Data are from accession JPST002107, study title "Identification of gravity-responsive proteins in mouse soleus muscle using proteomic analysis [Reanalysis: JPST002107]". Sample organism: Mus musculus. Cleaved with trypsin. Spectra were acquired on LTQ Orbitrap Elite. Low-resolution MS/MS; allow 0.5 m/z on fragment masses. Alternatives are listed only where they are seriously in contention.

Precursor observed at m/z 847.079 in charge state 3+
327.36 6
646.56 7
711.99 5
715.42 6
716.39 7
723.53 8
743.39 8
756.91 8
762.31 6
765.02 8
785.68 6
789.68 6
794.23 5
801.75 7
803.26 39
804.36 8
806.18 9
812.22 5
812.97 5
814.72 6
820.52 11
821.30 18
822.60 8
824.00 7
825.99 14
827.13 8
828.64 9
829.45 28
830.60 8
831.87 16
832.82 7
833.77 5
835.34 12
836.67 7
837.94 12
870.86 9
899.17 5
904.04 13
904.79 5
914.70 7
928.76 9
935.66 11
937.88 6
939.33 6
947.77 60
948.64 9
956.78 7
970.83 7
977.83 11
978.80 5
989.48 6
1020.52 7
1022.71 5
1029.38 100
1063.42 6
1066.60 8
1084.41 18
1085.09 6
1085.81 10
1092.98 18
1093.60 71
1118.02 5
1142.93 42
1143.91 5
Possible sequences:
* VGVVQYSSDTRTEFNLNQYYR 99%
Formula: C112H167N31O37
Calculated monoisotopic mass: 2538.2139 Da
Matched intensity: 42%
Order not shown by the fragments: V1-V3, V4-Q5, T10-E13, N15-L16, N17-R21
What each peak is: 646.56 -> b6; 711.99 -> b13^2; 715.42 -> b7-H2O; 716.39 -> b7-NH3; 743.39 -> y5; 785.68 -> b14^2; 803.26 -> y12^2; 820.52 -> b8; 899.17 -> b16^2; 904.04 -> y14^2; 935.66 -> b9; 947.77 -> y15^2; 1029.38 -> y16^2; 1092.98 -> y17^2 or b19-H2O^2; 1142.93 -> y18^2